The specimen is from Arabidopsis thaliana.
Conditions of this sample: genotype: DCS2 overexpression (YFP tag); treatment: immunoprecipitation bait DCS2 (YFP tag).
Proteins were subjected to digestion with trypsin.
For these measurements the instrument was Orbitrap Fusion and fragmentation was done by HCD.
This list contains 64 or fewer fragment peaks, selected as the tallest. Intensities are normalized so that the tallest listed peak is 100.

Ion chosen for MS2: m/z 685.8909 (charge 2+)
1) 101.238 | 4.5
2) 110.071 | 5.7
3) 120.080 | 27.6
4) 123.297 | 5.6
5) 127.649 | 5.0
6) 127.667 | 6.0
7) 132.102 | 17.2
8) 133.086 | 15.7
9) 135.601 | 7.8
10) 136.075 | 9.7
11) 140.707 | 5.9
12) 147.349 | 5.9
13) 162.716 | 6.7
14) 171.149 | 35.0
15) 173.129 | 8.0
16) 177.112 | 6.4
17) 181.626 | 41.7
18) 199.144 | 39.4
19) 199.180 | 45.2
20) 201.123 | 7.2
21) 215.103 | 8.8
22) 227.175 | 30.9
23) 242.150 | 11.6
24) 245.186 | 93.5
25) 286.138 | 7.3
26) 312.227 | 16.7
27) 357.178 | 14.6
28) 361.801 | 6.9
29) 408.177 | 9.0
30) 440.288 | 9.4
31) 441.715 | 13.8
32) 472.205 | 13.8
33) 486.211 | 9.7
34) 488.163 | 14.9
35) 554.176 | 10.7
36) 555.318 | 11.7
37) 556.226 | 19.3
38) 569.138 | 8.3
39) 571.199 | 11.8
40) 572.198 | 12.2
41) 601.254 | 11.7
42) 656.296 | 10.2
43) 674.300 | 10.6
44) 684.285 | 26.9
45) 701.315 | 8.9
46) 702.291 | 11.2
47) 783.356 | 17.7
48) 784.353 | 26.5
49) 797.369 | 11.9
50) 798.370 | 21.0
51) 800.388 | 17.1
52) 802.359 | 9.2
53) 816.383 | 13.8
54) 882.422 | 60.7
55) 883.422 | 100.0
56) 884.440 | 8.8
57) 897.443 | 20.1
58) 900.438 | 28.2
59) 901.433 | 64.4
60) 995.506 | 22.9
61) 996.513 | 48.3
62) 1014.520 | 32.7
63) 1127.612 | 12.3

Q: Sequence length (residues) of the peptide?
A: It has 12 residues.

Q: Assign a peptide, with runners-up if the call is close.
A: VVIQDDETILLL
P(correct): 99%

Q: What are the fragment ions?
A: 132.102 y1, 245.186 y2, 199.144 b2, 312.227 b3, 440.288 b4, 555.318 b5, 900.438 b8, 227.175 y2-H2O, 882.422 b8-H2O, 995.506 b9-H2O, 171.149 a2, 357.178 int. IQD, 472.205 int. IQDD, 488.163 int. QDDE